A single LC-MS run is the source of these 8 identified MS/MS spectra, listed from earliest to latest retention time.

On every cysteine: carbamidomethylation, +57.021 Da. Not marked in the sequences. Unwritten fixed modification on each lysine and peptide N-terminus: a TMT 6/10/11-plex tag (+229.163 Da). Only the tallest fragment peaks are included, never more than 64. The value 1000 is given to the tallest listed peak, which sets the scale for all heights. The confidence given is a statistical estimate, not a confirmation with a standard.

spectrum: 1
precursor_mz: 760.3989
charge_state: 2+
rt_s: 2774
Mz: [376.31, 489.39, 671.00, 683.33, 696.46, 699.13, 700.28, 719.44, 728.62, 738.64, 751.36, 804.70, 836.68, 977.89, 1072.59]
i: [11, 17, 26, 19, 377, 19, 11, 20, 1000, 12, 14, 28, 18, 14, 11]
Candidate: AM[Oxidation]M[Oxidation]YSGELK (0.90)
Mass error: +0.3 ppm; Bond coverage: 2 of 8; From protein: Inosine-5'-monophosphate dehydrogenase 2 (IMPDH2, P12268)
Interpreted peaks: 489.39 = y2, 376.31 = y1

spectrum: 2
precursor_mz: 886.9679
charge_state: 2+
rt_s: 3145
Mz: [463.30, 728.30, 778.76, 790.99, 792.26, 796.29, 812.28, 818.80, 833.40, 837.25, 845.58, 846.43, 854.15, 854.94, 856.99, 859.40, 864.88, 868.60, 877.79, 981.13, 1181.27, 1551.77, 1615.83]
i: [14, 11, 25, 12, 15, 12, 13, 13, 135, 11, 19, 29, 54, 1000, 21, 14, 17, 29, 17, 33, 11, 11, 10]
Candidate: SM[Oxidation]QSLGSCTISK (0.90)
Mass error: -0.1 ppm; Bond coverage: 2 of 11; From protein: Dedicator of cytokinesis protein 1 (DOCK1, Q14185)
Interpreted peaks: 981.13 = y7, 792.26 = b5, 837.25 = y5

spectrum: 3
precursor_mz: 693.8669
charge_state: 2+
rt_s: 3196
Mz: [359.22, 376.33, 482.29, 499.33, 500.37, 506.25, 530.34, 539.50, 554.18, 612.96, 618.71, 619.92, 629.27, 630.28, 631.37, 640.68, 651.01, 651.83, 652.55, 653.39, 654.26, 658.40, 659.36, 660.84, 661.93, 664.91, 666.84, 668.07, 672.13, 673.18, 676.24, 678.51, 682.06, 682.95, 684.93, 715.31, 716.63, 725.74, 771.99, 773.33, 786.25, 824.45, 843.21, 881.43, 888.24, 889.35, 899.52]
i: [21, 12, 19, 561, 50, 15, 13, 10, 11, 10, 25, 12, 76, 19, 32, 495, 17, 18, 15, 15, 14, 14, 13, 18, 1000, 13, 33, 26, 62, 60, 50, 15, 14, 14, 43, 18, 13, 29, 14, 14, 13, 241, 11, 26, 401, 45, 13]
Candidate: EM[Oxidation]PGLDPNLR (0.85)
Mass error: +1.2 ppm; Bond coverage: 3 of 9; From protein: S1 RNA-binding domain-containing protein 1 (SRBD1, Q8N5C6)
Interpreted peaks: 499.33 = y4, 888.24 = b6, 500.37 = y4 13C, 889.35 = b6 13C, 684.93 = prec-H2O^2, 881.43 = y8, 359.22 = b1

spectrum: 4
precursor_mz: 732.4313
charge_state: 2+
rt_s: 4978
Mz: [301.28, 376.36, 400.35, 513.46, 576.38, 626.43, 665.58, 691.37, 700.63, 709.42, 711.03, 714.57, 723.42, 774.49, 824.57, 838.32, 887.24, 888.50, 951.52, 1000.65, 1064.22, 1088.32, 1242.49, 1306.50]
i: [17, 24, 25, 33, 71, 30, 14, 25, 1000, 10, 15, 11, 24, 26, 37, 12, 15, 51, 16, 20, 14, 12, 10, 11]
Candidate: AVLLM[Oxidation]DAEK (0.99)
Mass error: +0.6 ppm; Bond coverage: 6 of 8; From protein: E3 ubiquitin-protein ligase NEDD4-like (NEDD4L, Q96PU5)
Interpreted peaks: 576.38 = y3, 888.50 = b6, 513.46 = b3, 626.43 = b4, 400.35 = b2, 691.37 = y4, 376.36 = y1, 723.42 = prec-H2O^2

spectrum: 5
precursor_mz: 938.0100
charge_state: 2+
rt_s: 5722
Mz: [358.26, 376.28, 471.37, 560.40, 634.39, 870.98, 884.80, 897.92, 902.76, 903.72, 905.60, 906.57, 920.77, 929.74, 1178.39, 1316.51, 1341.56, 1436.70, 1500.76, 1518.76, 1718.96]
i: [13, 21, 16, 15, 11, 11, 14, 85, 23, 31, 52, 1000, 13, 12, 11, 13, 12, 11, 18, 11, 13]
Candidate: QLYM[Oxidation]NYQEALK (0.90)
Mass error: +2.2 ppm; Bond coverage: 3 of 10; From protein: Ras-associated and pleckstrin homology domains-containing protein 1 (RAPH1, Q70E73)
Interpreted peaks: 376.28 = y1, 1500.76 = y10-NH3, 560.40 = y3, 634.39 = b3

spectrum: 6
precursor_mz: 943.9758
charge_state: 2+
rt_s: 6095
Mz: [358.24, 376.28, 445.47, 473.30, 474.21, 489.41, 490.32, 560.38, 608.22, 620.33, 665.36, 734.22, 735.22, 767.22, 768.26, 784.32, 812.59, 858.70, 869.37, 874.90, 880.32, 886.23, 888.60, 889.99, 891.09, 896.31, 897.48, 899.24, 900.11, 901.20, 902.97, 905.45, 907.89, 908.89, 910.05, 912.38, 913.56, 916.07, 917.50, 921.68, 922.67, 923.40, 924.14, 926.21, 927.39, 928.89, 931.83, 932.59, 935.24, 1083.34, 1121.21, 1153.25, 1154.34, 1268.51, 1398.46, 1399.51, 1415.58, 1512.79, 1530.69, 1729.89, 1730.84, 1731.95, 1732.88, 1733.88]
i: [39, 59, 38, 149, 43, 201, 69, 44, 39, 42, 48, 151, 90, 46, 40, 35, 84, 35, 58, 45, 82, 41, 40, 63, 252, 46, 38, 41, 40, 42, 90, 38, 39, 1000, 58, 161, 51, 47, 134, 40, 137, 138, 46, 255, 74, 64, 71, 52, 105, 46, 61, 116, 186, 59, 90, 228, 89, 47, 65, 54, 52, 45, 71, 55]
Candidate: QDFNPCEYDLK (0.90)
Mass error: +4.5 ppm; Bond coverage: 7 of 10; From protein: Tether containing UBX domain for GLUT4 (ASPSCR1, Q9BZE9)
Interpreted peaks: 489.41 = y2, 734.22 = b4, 473.30 = b2, 1153.25 = y7, 735.22 = b4 13C, 1398.46 = b9, 490.32 = y2 13C, 376.28 = y1, 767.22 = y4, 896.31 = y5, 474.21 = b2 13C, 620.33 = b3

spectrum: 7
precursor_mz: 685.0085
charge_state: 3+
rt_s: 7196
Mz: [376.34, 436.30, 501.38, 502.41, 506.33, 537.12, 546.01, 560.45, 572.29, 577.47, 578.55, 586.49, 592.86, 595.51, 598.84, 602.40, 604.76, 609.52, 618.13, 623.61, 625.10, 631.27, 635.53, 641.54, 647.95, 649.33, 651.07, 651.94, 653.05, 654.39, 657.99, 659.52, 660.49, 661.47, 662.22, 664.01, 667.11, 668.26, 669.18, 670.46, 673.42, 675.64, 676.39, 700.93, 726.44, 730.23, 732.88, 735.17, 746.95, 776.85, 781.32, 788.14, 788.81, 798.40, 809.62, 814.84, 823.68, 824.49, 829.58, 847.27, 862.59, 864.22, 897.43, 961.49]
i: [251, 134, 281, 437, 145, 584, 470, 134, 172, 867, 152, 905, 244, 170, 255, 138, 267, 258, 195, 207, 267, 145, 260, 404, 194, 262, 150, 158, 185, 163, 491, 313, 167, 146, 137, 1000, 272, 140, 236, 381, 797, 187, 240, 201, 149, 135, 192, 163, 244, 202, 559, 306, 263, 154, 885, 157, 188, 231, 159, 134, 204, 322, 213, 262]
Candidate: YLAPSNQSVEQEAM[Oxidation]QL (0.90)
Mass error: +0.0 ppm; Bond coverage: 7 of 15; From protein: GPN-loop GTPase 2 (GPN2, Q9H9Y4)
Interpreted peaks: 586.49 = b9-H2O^2, 577.47 = b3, 546.01 = b8^2, 864.22 = y7, 961.49 = b15^2, 897.43 = b14^2, 595.51 = b9^2, 735.17 = y6, 578.55 = b3 13C, 506.33 = b2

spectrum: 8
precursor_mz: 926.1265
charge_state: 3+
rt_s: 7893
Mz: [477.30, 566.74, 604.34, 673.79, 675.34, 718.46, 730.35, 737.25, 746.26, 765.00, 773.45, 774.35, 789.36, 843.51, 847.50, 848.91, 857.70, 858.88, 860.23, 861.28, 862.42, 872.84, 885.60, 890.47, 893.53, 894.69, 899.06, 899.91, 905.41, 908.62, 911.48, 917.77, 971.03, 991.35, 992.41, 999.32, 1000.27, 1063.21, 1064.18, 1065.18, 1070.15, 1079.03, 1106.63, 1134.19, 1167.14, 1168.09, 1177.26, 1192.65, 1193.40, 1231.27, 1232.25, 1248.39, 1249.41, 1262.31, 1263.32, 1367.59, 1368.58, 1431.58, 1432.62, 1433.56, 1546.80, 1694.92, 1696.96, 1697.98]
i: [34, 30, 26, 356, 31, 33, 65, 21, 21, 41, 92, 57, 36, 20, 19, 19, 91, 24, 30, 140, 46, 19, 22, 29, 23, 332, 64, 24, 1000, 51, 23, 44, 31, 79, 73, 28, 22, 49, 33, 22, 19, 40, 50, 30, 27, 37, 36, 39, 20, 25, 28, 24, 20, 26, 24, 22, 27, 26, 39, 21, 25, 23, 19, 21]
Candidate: WSTLREEVDLSPAPESEVEAM[Oxidation]R (0.90)
Mass error: -0.4 ppm; Bond coverage: 6 of 21; From protein: Protein AAR2 homolog (AAR2, Q9Y312)
Interpreted peaks: 673.79 = b9^2, 773.45 = b11^2, 857.70 = b13^2, 1192.65 = b19^2, 604.34 = b3, 1431.58 = y13, 1546.80 = y14

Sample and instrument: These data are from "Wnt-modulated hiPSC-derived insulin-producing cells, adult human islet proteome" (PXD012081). The sample was prepared from Homo sapiens. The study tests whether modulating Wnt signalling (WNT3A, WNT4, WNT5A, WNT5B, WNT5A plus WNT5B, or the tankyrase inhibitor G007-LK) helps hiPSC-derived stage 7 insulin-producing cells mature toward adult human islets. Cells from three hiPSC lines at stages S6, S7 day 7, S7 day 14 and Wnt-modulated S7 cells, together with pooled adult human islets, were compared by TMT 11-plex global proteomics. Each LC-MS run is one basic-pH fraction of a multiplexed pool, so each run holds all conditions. Cleaved with trypsin. Mass spectrometer Orbitrap Fusion, fragmentation CID. MS2 resolution: low (0.5 m/z tolerance).